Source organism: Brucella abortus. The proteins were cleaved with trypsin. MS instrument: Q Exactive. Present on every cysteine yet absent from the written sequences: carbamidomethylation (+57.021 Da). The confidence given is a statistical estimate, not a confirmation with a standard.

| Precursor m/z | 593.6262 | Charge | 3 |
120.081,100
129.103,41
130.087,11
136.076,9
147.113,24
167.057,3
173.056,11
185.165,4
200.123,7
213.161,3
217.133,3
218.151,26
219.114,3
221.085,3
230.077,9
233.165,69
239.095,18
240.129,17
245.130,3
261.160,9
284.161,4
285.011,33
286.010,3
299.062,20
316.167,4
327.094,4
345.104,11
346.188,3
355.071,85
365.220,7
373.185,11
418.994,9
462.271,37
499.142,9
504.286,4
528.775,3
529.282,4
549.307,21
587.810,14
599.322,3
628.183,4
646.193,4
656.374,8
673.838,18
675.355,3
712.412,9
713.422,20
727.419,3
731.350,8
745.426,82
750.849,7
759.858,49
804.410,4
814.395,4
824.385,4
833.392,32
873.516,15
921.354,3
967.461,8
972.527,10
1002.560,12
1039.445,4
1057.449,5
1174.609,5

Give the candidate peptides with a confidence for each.
IFGDGDGDEKPVSPFAK [99%]

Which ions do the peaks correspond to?
imm(F) at 120.081, y7 at 745.426, a2 at 233.165, y15(2+) at 759.858, y1-H2O at 129.103, y4 at 462.271, y16(2+) at 833.392, y2 at 218.151, y1 at 147.113, y5 at 549.307, y13(2+) at 673.838, y8 at 873.516, y11(2+) at 587.810, y9 at 1002.560, y1-NH3 at 130.087, internal GDGD at 345.104, internal GD at 173.056, b2 at 261.160, internal GDG at 230.077, y14(2+) at 731.350, y3 at 365.220, y15-H2O(2+) at 750.849, y11 at 1174.609, internal PFA at 316.167, y16-H2O(2+) at 824.385, internal PVS at 284.161, internal PF at 245.130, internal PF-CO at 217.133, internal PVSPFA at 599.322, y7-H2O at 727.419, internal FA at 219.114

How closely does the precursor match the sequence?
The calculated m/z equals 593.6247; accordingly, the error equals +2.5 ppm.

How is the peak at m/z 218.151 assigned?
The ion y2 accounts for m/z 218.151: the last 2 residues (AK), charge 1+.